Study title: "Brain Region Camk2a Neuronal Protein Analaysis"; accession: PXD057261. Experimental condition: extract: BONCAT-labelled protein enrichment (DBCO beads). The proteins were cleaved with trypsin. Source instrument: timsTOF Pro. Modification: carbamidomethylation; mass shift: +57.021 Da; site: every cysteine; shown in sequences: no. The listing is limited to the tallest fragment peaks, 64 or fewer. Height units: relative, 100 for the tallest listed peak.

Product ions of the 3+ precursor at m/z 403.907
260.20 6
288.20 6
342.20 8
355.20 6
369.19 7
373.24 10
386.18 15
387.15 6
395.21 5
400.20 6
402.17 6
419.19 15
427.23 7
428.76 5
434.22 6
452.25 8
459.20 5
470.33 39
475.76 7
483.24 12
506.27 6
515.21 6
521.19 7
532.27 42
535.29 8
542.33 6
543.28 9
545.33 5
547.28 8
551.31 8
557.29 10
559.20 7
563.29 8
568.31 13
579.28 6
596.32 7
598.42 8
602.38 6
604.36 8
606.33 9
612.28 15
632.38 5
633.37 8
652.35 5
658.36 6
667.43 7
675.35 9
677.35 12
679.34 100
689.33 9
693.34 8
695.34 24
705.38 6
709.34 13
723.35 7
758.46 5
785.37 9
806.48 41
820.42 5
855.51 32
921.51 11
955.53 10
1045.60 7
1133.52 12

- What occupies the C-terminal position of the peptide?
  Lysine (K).

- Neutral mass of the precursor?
  Evaluating 3 × (m/z − 1.00728) gives 1208.699 Da.

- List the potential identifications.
  KPEPCKPILK 0.98

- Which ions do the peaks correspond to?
  260.20 [y2]; 355.20 [b3]; 452.25 [b4]; 470.33 [y4]; 475.76 [b8++]; 598.42 [y5]; 612.28 [b5]; 723.35 [b6-NH3]; 758.46 [y6]; 855.51 [y7]; 1045.60 [b9-H2O]